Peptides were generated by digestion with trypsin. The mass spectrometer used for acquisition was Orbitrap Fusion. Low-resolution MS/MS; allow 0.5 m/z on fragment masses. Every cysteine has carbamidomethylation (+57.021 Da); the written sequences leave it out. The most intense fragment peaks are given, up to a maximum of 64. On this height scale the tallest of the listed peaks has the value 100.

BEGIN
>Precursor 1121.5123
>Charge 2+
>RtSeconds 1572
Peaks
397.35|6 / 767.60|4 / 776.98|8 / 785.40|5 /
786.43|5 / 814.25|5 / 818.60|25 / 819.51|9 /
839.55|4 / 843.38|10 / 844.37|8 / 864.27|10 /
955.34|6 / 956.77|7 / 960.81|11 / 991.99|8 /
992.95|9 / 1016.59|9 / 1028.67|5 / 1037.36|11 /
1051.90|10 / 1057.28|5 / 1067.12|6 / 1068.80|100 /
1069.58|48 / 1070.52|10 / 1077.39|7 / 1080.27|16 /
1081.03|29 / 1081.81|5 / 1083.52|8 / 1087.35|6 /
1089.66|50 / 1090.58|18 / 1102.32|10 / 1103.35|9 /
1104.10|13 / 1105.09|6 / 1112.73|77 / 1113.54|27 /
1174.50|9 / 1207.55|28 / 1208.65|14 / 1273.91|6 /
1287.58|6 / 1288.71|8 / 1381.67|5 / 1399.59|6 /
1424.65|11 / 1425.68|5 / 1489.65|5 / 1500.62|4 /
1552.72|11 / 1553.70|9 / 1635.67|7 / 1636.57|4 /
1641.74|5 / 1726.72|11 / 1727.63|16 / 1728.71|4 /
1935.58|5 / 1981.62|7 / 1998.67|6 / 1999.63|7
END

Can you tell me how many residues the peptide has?
Residue count: 21.

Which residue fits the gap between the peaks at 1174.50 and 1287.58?
The residue mass of leucine or isoleucine (L/I) is 113.08, which matches the gap of 113.08.

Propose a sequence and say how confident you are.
{"EEGVCDGAHIM(ox)AIGAEENVPK": "firm, 99%"}

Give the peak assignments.
1112.73: prec-H2O++
1552.72: y15+
1424.65: y13+
843.38: y8+
992.95: y19++
1553.70: y15+ M+1
1174.50: y11+
776.98: y15++
1999.63: b19+ M+1
955.34: b9+
1287.58: y12+
1998.67: b19+
1399.59: b13+
1425.68: y13+ M+1
786.43: y7+
1381.67: b13-H2O+

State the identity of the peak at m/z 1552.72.
The peak at m/z 1552.72 is assigned to y15+, which represents the last 15 residues (GAHIMAIGAEENVPK), charge 1+.

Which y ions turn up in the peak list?
y7, y8, y11, y12, y13, y15 and y19.